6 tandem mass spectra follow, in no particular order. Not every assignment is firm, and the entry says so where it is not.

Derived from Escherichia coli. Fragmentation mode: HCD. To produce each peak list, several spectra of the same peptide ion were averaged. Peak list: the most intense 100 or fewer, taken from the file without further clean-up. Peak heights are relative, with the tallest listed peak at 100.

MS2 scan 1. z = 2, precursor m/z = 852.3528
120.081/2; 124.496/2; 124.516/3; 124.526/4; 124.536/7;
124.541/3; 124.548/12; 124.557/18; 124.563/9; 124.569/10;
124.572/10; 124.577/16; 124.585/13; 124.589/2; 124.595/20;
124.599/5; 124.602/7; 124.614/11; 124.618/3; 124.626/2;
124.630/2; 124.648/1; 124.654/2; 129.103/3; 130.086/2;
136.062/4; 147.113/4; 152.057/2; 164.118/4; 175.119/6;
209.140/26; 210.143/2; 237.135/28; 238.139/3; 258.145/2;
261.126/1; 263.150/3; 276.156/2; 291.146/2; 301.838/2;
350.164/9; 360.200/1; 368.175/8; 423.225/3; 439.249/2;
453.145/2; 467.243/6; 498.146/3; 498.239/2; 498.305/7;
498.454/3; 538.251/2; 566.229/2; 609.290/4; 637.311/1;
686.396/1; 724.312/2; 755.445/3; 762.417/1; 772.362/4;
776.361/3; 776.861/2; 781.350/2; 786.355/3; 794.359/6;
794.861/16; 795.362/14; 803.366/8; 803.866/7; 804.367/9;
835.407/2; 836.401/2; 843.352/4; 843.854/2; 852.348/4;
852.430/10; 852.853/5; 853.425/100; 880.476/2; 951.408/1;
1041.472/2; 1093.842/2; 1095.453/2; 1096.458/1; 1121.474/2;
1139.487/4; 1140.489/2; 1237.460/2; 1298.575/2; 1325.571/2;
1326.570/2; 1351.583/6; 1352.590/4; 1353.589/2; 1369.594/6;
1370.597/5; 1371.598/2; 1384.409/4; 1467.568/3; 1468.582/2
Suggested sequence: HVMVSTGTS[+79.9663]DADFEK
Certainty: 40%
Other candidates: HVMVS[+79.9663]TGTSDADFEK, 30%; HVMVST[+79.9663]GTSDADFEK, 15%; HVMVSTGT[+79.9663]SDADFEK, 10%
The fragments leave the site open.
Protein match: GMP reductase (guaC, P60560)
Assignments (best match):
147.113 y1 +K
276.156 y2 +E
423.225 y3 +F
538.251 y4 +D
609.290 y5 +A
724.312 y6 +D
1237.460 y11
1467.568 y13 +MV
237.135 b2 +HV
368.175 b3 +M
467.243 b4 +V
129.103 y1-H2O
130.086 y1-NH3
258.145 y2-H2O
951.408 y9-H3PO4
1139.487 y11-H3PO4
1369.594 y13-H3PO4
350.164 b3-H2O
637.311 b6-H2O
209.140 a2
439.249 a4
803.366 precursor-H3PO4 2+
843.352 precursor-H2O 2+
852.348 precursor 2+
120.081 immonium F
210.143 a2 iso1
238.139 b2 iso1
803.866 precursor-H3PO4 2+ iso1
804.367 precursor-H3PO4 2+ iso2
843.854 precursor-H2O 2+ iso1
852.853 precursor 2+ iso1
1140.489 y11-H3PO4 iso1
1370.597 y13-H3PO4 iso1
1371.598 y13-H3PO4 iso2
1468.582 y13 iso1

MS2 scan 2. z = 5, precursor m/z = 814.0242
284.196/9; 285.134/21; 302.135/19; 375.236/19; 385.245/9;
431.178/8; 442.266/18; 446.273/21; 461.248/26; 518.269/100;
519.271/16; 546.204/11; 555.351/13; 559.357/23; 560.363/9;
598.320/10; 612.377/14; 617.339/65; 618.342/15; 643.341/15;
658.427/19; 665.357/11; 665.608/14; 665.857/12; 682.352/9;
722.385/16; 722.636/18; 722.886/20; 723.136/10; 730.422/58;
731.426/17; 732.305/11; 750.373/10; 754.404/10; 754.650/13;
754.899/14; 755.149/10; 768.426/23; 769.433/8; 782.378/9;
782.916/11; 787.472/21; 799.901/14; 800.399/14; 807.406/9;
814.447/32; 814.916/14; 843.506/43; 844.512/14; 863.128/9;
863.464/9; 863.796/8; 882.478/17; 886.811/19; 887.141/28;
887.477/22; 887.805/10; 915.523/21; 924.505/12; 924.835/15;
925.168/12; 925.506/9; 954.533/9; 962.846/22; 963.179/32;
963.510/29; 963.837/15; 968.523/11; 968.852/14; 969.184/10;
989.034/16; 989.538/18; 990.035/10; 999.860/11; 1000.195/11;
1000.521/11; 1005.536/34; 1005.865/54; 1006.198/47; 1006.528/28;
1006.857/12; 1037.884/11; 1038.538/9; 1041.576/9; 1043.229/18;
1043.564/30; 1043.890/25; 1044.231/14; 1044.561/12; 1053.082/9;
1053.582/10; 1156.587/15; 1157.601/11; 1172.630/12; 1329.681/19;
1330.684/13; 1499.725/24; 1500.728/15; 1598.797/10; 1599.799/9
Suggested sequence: HFTLKSDVLFNFNKATLKPEGQAALDQLYSQLSNLD
Certainty: 90%
Calculated monoisotopic mass: 4065.0847 Da | Protein match: Outer membrane protein A (ompA, P0A910)
Assignments:
285.134 b2 +HF
1041.576 b9
989.034 b17 2+
1053.082 b18 2+ +K
863.128 b23 3+
886.811 b24 3+ +A
924.505 b25 3+ +L
962.846 b26 3+ +D
1005.536 b27 3+ +Q
1043.229 b28 3+ +L
431.178 y4-NH3
643.341 b11-NH3 2+
302.135 internal SDV
461.248 internal FNKA
863.464 b23 3+ iso1
863.796 b23 3+ iso2
887.141 b24 3+ iso1
887.477 b24 3+ iso2
887.805 b24 3+ iso3
924.835 b25 3+ iso1
925.168 b25 3+ iso2
925.506 b25 3+ iso3
963.179 b26 3+ iso1
963.510 b26 3+ iso2
963.837 b26 3+ iso3
989.538 b17 2+ iso1
990.035 b17 2+ iso2
1005.865 b27 3+ iso1
1006.198 b27 3+ iso2
1006.528 b27 3+ iso3
1043.564 b28 3+ iso1
1043.890 b28 3+ iso2
1044.231 b28 3+ iso3
1053.582 b18 2+ iso1

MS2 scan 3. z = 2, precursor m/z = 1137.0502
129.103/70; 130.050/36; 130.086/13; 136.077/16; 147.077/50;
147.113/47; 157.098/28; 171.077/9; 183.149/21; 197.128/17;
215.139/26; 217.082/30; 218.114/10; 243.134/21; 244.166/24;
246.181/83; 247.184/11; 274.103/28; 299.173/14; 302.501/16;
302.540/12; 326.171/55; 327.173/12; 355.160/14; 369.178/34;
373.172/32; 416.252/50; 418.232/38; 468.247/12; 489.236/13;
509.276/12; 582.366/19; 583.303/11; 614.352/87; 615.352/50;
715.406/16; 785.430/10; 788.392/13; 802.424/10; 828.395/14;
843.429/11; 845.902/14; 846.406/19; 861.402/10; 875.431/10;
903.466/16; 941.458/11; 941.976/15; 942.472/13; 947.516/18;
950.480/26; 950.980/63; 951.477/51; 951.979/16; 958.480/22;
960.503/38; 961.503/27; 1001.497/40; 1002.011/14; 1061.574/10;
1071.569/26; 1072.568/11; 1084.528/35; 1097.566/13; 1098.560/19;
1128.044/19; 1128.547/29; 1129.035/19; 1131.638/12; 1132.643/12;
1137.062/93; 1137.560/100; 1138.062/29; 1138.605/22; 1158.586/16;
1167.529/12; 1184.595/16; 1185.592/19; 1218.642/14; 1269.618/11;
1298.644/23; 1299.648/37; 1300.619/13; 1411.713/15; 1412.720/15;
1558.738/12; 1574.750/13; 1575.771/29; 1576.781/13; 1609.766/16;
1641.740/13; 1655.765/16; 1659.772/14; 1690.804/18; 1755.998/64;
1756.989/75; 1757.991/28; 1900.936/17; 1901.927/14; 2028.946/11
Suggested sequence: GVDTPIDYLN[+0.9840]SHGTSTPVGDVK
Certainty: 99%
Calculated monoisotopic mass: 2272.0859 Da | Protein match: 3-oxoacyl-[acyl-carrier-protein] synthase 1 (fabB, P0A953)
Assignments:
147.113 y1 +K
246.181 y2 +V
418.232 y4 +GD
614.352 y6 +PV
715.406 y7 +T
802.424 y8 +S
903.466 y9 +T
960.503 y10 +G
1097.566 y11 +H
1184.595 y12 +S
1412.720 y14 +LN[+0.9840]
1575.771 y15 +Y
788.392 y15 2+
1690.804 y16 +D
845.902 y16 2+
1900.936 y18 +PI
950.980 y18 2+
1001.497 y19 2+ +T
157.098 b2 +GV
373.172 b4 +DT
583.303 b6 +PI
861.402 b8 +DY
1558.738 b15
1659.772 b16 +T
130.086 y1-NH3
941.976 y18-H2O 2+
355.160 b4-H2O
1641.740 b16-H2O
129.103 a2
1128.044 precursor-H2O 2+
1128.547 precursor-NH3 2+
1137.062 precursor 2+
197.128 internal PV
217.082 internal DT
326.171 internal PID
369.178 internal PVGD
468.247 internal PVGDV
489.236 internal PIDY
136.077 immonium Y
247.184 y2 iso1
327.173 internal PID iso1
615.352 y6 iso1
846.406 y16 2+ iso1
942.472 y18-H2O 2+ iso1
951.477 y18 2+ iso1
951.979 y18 2+ iso2
961.503 y10 iso1
1002.011 y19 2+ iso1
1129.035 precursor-NH3 2+ iso1
1137.560 precursor 2+ iso1
1138.062 precursor 2+ iso2
1185.592 y12 iso1
1576.781 y15 iso1
1901.927 y18 iso1

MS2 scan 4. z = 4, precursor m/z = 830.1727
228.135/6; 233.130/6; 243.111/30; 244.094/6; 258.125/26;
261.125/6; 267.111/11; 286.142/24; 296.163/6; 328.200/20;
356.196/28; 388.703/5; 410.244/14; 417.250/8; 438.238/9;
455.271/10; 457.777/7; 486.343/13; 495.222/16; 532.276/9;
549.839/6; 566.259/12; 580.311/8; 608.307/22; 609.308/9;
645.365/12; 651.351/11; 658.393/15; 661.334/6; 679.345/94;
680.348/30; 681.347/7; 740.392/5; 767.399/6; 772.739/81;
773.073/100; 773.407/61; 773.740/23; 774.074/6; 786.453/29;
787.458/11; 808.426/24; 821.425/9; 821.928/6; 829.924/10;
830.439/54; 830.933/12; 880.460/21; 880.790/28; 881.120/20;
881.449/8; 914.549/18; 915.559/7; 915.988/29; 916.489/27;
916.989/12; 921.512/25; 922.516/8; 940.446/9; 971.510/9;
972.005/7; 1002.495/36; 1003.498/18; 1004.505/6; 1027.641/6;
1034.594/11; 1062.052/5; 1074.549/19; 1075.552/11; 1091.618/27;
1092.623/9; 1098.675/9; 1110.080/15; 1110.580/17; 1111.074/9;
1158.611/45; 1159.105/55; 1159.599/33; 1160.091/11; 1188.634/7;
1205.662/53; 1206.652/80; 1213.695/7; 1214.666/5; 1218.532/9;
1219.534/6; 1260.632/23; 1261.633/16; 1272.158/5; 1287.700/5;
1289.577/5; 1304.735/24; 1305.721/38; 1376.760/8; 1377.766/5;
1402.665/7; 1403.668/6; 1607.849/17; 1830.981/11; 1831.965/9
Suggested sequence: HELDIAPPEPPYQPDEIYDALKQGDVLVR
Certainty: 99%
Calculated monoisotopic mass: 3316.6616 Da
Assignments:
486.343 y4
658.393 y6 +GD
786.453 y7 +Q
914.549 y8 +K
457.777 y8 2+
1027.641 y9 +L
1098.675 y10 +A
549.839 y10 2+
1213.695 y11 +D
1376.760 y12 +Y
1830.981 y16
915.988 y16 2+
1110.080 y19 2+ +PYQ
740.392 y19 3+
1158.611 y20 2+ +P
772.739 y20 3+
880.460 y23 3+ +PPE
267.111 b2 +HE
495.222 b4 +LD
608.307 b5 +I
679.345 b6 +A
388.703 b7 2+ +P
1002.495 b9 +PE
971.510 y17-NH3 2+
661.334 b6-H2O
580.311 a5
651.351 a6
233.130 internal PY-CO
261.125 internal PY
609.308 b5 iso1
680.348 b6 iso1
681.347 b6 iso2
773.073 y20 3+ iso1
773.407 y20 3+ iso2
773.740 y20 3+ iso3
787.458 y7 iso1
880.790 y23 3+ iso1
881.120 y23 3+ iso2
881.449 y23 3+ iso3
915.559 y8 iso1
916.489 y16 2+ iso1
916.989 y16 2+ iso2
972.005 y17-NH3 2+ iso1
1003.498 b9 iso1
1004.505 b9 iso2
1110.580 y19 2+ iso1
1111.074 y19 2+ iso2
1159.105 y20 2+ iso1
1159.599 y20 2+ iso2
1160.091 y20 2+ iso3
1377.766 y12 iso1
1831.965 y16 iso1

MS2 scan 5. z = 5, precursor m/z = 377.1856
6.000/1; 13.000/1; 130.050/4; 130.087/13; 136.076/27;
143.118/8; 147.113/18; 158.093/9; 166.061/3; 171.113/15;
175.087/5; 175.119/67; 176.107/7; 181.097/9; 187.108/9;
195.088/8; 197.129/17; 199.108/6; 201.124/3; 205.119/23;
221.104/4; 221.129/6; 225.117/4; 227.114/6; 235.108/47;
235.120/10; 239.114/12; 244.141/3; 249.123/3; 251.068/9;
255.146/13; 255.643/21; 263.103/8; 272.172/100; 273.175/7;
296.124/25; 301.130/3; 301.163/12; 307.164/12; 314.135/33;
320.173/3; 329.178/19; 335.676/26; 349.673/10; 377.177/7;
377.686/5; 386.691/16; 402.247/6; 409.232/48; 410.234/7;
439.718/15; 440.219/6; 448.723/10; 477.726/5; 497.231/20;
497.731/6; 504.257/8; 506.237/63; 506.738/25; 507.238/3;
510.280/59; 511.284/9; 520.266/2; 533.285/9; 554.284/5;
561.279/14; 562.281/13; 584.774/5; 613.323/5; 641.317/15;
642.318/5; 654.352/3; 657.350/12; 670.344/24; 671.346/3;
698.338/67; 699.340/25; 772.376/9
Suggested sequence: GSRPYHPTDVDFTHPR
Certainty: 99%
Calculated monoisotopic mass: 1880.8918 Da | Protein match: Soluble pyridine nucleotide transhydrogenase (sthA, P27306)
Assignments:
175.119 y1 +R
272.172 y2 +P
409.232 y3 +H
205.119 y3 2+
510.280 y4 +T
255.643 y4 2+
657.350 y5 +F
329.178 y5 2+
772.376 y6 +D
386.691 y6 2+
301.163 b3 +GSR
561.279 b5 +PY
698.338 b6 +H
349.673 b6 2+
448.723 b8 2+ +PT
506.237 b9 2+ +D
158.093 y1-NH3
255.146 y2-NH3
320.173 y5-H2O 2+
439.718 b8-H2O 2+
497.231 b9-H2O 2+
533.285 a5
670.344 a6
171.113 internal PT-CO
181.097 internal PT-H2O
199.108 internal PT
221.104 internal TH-H2O
221.129 internal FT-CO
235.108 internal DF-CO
235.120 internal HP
239.114 internal TH
244.141 internal SR
249.123 internal FT
263.103 internal DF
296.124 internal PTD-H2O
301.130 internal YH
314.135 internal PTD
504.257 internal SRPY
554.284 internal RPYH
136.076 immonium Y
273.175 y2 iso1
410.234 y3 iso1
440.219 b8-H2O 2+ iso1
497.731 b9-H2O 2+ iso1
506.738 b9 2+ iso1
507.238 b9 2+ iso2
511.284 y4 iso1
671.346 a6 iso1
699.340 b6 iso1

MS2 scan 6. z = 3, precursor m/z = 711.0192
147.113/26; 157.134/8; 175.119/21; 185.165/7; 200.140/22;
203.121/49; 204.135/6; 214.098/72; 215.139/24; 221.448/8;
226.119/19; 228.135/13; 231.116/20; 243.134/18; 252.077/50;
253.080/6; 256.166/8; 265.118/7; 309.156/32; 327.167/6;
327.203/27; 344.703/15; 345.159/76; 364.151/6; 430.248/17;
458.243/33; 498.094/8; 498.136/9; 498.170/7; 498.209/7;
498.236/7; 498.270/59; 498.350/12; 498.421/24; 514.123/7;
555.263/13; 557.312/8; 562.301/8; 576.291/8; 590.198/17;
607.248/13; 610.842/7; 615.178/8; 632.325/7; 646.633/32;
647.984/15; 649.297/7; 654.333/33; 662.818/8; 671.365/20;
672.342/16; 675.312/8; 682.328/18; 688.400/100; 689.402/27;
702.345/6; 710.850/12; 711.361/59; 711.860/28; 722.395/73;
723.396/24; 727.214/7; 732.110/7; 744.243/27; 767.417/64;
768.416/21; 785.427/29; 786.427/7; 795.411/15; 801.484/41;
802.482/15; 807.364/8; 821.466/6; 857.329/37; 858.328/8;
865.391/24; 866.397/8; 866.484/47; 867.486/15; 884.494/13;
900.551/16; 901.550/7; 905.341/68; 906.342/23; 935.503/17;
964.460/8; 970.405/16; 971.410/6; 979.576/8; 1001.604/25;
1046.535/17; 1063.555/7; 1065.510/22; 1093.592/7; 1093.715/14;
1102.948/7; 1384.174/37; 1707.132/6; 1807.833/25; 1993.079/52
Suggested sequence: HES[+79.9663]GVVTDPQTVLPTTTLR
Certainty: 99%
Calculated monoisotopic mass: 2130.0358 Da | Protein match: Inosine-5'-monophosphate dehydrogenase (guaB, P0ADG7)
Assignments:
175.119 y1 +R
688.400 y6
344.703 y6 2+
801.484 y7 +L
900.551 y8 +V
1001.604 y9 +T
590.198 b5
905.341 b8 +VTD
807.364 b8-H3PO4
607.248 b11-H2O 2+
689.402 y6 iso1
802.482 y7 iso1
901.550 y8 iso1
906.342 b8 iso1